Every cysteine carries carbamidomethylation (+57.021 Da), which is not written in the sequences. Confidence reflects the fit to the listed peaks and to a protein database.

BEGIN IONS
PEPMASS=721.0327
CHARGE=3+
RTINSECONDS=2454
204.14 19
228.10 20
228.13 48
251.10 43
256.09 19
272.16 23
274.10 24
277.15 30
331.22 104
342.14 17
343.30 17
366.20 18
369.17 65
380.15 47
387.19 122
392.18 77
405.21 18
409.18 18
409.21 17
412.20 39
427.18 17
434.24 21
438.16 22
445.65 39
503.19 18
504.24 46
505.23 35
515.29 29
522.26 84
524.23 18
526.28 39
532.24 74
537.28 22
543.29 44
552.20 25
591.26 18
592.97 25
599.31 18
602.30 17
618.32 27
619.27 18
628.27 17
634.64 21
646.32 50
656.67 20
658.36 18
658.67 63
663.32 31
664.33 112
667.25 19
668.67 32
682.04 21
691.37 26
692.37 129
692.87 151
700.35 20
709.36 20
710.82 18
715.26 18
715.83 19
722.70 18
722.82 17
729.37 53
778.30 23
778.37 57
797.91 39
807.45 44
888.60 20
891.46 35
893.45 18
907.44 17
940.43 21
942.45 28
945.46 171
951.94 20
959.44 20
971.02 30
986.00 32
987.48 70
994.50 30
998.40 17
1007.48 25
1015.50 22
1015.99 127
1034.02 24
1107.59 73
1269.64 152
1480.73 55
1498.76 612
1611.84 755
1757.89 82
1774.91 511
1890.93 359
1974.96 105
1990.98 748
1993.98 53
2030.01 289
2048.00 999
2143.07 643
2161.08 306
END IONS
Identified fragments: {"y2": 331.22, "y4": 543.29, "y5": 729.37, "y8": 1107.59, "y10^2+": 692.37, "y11": 1498.76, "y12": 1611.84, "y13": 1774.91, "y14^2+": 945.46, "y15": 1990.98, "y15^3+": 664.33, "y16": 2048.00, "b3": 272.16, "b4": 387.19, "b7": 778.37, "b8": 891.46, "y4-17": 526.28, "y11-18": 1480.73, "y12-17^2+": 797.91, "y13-17": 1757.89, "y15-17^2+": 987.48, "y16-18": 2030.01, "y16-18^2+": 1015.50, "y16-17^2+": 1015.99, "b4-18": 369.17, "b5-18": 532.24, "b15-17^2+": 907.44, "parent": 2161.08, "internal YL": 277.15, "internal LYQ": 405.21, "y10^2+ M+1": 692.87}
Candidate: LGTDYLDLYQLHWPDRR, confident, 99%
Molecular formula: C99H145N27O28 | Precursor error: +0.5 ppm | Bonds covered: 12 of 16 | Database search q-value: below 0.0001 | Species: Caulobacter vibrioides | Observed mass: 2160.076 Da

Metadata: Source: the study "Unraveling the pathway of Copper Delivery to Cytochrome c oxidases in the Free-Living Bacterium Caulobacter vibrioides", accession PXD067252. Species of origin: Caulobacter vibrioides NA1000. The sample: strain: NA1000; material: whole cells. Peptides were generated by digestion with trypsin. Instrument for these spectra: timsTOF Pro.